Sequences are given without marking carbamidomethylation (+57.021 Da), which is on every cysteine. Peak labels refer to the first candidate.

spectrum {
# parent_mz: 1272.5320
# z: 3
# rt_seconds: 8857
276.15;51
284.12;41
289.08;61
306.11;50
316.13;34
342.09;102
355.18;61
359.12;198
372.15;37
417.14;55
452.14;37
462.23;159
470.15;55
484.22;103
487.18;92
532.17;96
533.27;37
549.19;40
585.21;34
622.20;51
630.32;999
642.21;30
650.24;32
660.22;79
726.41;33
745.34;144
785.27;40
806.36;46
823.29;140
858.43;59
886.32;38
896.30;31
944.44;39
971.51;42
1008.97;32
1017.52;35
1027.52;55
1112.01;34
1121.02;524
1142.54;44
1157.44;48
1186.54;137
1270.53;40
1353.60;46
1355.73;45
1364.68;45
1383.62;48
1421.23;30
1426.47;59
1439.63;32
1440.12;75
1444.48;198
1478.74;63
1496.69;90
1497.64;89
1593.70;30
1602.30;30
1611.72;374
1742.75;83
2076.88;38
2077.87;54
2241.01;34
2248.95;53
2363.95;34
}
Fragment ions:
* 276.15 = y2 +EK
* 462.23 = y3 +W
* 533.27 = y4 +A
* 630.32 = y5 +P
* 745.34 = y6 +D
* 858.43 = y7 +L
* 971.51 = y8 +L
* 1355.73 = y11 +RDL
* 2241.01 = y18
* 1121.02 = y18^2
* 1186.54 = y19^2 +M
* 1353.60 = y22^2 +GNY
* 1439.63 = y24^2 +GD
* 289.08 = b2 +[+42.0106]-MD
* 417.14 = b3 +Q
* 532.17 = b4 +D
* 660.22 = b5 +Q
* 823.29 = b6 +Y
* 1444.48 = b12
* 1112.01 = y18-H2O^2
* 642.21 = b5-H2O
* 1426.47 = b12-H2O
* 284.12 = internal DPA
* 316.13 = internal WE
* 355.18 = internal PAW
* 359.12 = internal DQD
* 372.15 = internal QDQ
* 484.22 = internal PAWE
* 487.18 = internal DQDQ
* 585.21 = internal PQEDD
* 1440.12 = y24^2 M+1
Likeliest peptide: [+42.0106]-MDQDQYDGDGNYMPQEDDWDRDLLLDPAWEK
P(correct): 99%
Modifications: acetylation on the N-terminus; Calculated mass: 3814.5676 Da; Precursor error: +1.7 ppm; Share of listed intensity explained: 66%; Bond coverage: 17 of 30; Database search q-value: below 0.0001; Protein: Actinin, alpha 1 (ACTN1, A0A671YBY3); Organism: Sparus aurata

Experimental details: Species of origin: Sparus aurata. Sample details: material: skin mucus; treatment: hypoxia. The digestion used trypsin. Data were collected on Q Exactive.